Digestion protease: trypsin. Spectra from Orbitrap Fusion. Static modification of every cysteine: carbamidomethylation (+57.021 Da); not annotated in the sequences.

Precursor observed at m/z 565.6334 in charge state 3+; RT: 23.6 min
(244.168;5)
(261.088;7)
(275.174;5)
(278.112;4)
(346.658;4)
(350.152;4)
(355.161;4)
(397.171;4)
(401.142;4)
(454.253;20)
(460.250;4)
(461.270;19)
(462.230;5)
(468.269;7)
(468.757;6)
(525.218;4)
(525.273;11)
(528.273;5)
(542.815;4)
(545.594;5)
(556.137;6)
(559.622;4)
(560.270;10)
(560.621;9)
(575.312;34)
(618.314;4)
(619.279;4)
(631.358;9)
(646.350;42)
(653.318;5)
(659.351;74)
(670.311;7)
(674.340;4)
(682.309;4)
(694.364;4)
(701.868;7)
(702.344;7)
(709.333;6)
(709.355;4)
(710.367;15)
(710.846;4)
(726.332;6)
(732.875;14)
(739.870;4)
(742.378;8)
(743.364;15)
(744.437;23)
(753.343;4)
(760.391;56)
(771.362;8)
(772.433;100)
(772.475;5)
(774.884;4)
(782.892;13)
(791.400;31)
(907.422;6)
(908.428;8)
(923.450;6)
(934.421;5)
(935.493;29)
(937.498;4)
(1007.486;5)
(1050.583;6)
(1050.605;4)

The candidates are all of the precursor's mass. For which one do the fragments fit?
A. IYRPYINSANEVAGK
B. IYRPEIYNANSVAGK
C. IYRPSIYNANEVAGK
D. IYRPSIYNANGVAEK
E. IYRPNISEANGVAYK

Option B, IYRPEIYNANSVAGK. The number of matched b and y ions is 3 for A, 13 for B, 3 for C, 3 for D and 2 for E.

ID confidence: 0.99
Matched peaks: 275.174 [y3]; 278.112 [int. YN]; 461.270 [y5]; 462.230 [y9++]; 525.273 [b8++]; 559.622 [prec-H2O+++]; 575.312 [y6]; 646.350 [y7]; 659.351 [b5]; 702.344 [b12-NH3++]; 742.378 [y8-H2O]; 743.364 [y8-NH3]; 744.437 [a6]; 760.391 [y8]; 772.433 [b6]; 774.884 [b14++]; 782.892 [y14-NH3++]; 791.400 [y14++]; 923.450 [y9]; 935.493 [b7]